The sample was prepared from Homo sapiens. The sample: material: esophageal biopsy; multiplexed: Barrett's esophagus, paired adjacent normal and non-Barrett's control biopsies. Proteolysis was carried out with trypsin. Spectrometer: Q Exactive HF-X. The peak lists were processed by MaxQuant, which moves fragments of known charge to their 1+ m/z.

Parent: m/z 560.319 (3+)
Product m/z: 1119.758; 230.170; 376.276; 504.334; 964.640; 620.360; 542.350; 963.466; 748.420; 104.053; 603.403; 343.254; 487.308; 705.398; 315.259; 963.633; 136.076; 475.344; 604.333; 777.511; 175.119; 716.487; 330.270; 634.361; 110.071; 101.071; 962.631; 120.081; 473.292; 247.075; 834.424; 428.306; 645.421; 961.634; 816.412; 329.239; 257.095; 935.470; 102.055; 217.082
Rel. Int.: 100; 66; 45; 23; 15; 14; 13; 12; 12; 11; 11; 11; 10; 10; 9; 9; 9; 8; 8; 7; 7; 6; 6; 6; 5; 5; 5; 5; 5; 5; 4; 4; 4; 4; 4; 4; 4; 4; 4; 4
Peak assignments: 101.071 [imm Q]; 102.055 [imm E]; 104.053 [imm M]; 230.170 [intact tag]; 257.095 [b2-H2O]; 376.276 [y1]; 487.308 [y2-NH3]; 504.334 [y2]; 603.403 [y3]; 604.333 [int. MDK[+229.1629]]; 716.487 [y4]; 816.412 [b5-H2O]; 834.424 [b5]; 935.470 [a6]; 963.466 [b6]
Ranking:
1) [+42.0106]-TMDK[+229.1629]SELVQK[+229.1629]	very strong, 99%
Explained intensity: 44% | Bonds covered: 5 of 9 | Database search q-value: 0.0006 | Neutral mass: 1677.935 Da